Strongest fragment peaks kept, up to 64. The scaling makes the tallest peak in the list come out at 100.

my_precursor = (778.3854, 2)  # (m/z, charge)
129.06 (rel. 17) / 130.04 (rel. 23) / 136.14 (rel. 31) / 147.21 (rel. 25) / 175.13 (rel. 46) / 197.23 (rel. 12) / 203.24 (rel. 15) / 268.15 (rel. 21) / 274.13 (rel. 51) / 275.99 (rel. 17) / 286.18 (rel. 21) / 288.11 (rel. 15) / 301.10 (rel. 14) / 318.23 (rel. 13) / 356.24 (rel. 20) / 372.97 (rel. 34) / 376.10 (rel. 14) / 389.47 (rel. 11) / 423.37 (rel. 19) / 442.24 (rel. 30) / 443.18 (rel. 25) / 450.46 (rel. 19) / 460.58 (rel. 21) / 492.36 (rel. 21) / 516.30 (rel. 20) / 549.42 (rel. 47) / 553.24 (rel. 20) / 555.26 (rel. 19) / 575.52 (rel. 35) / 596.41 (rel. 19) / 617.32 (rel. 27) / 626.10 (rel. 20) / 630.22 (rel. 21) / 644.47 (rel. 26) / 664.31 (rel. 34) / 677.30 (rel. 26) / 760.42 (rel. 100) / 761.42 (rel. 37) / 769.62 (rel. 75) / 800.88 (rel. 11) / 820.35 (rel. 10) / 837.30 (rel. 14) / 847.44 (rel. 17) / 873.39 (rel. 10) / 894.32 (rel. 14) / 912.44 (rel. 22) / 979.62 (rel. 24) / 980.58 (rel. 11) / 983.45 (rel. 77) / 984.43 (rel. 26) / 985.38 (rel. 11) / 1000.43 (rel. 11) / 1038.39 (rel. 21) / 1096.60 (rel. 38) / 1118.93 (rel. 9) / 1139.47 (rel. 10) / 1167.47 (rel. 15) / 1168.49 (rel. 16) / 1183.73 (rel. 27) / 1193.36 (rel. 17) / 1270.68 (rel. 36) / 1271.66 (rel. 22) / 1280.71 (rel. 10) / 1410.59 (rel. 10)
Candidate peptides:
#1 [+42.0106]-DQSSIALSHGELEK (75%)
Observed mass: 1554.756 Da
Fragment matches:
129.06 (rel. 17) = y1-H2O+ / 130.04 (rel. 23) = a1+ / 136.14 (rel. 31) = unknown / 147.21 (rel. 25) = y1+ / 175.13 (rel. 46) = unknown / 197.23 (rel. 12) = unknown / 203.24 (rel. 15) = unknown / 268.15 (rel. 21) = b2-H2O+ / 274.13 (rel. 51) = unknown / 275.99 (rel. 17) = y2+ / 286.18 (rel. 21) = b2+ / 288.11 (rel. 15) = unknown / 301.10 (rel. 14) = unknown / 318.23 (rel. 13) = unknown / 356.24 (rel. 20) = b3-NH3+ / 372.97 (rel. 34) = b3+ / 376.10 (rel. 14) = unknown / 389.47 (rel. 11) = y3+ / 423.37 (rel. 19) = unknown / 442.24 (rel. 30) = b4-H2O+ / 443.18 (rel. 25) = unknown / 450.46 (rel. 19) = unknown / 460.58 (rel. 21) = unknown / 492.36 (rel. 21) = y9++ / 516.30 (rel. 20) = unknown / 549.42 (rel. 47) = unknown / 553.24 (rel. 20) = unknown / 555.26 (rel. 19) = b5-H2O+ / 575.52 (rel. 35) = y5+ / 596.41 (rel. 19) = unknown / 617.32 (rel. 27) = unknown / 626.10 (rel. 20) = unknown / 630.22 (rel. 21) = unknown / 644.47 (rel. 26) = b6+ / 664.31 (rel. 34) = unknown / 677.30 (rel. 26) = unknown / 760.42 (rel. 100) = unknown / 761.42 (rel. 37) = unknown / 769.62 (rel. 75) = p-H2O++ / 800.88 (rel. 11) = unknown / 820.35 (rel. 10) = unknown / 837.30 (rel. 14) = unknown / 847.44 (rel. 17) = unknown / 873.39 (rel. 10) = unknown / 894.32 (rel. 14) = unknown / 912.44 (rel. 22) = y8+ / 979.62 (rel. 24) = unknown / 980.58 (rel. 11) = unknown / 983.45 (rel. 77) = y9+ / 984.43 (rel. 26) = y9+ M+1 / 985.38 (rel. 11) = unknown / 1000.43 (rel. 11) = unknown / 1038.39 (rel. 21) = b10+ / 1096.60 (rel. 38) = y10+ / 1118.93 (rel. 9) = unknown / 1139.47 (rel. 10) = unknown / 1167.47 (rel. 15) = b11+ / 1168.49 (rel. 16) = unknown / 1183.73 (rel. 27) = y11+ / 1193.36 (rel. 17) = unknown / 1270.68 (rel. 36) = y12+ / 1271.66 (rel. 22) = y12+ M+1 / 1280.71 (rel. 10) = b12+ / 1410.59 (rel. 10) = unknown

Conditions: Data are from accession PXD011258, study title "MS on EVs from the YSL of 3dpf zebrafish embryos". The sample is from Danio rerio. Conditions of this sample: material: extracellular vesicles. Digestion was done with trypsin. Acquired on LTQ Orbitrap with HCD. Fragment tolerance: 0.5 m/z.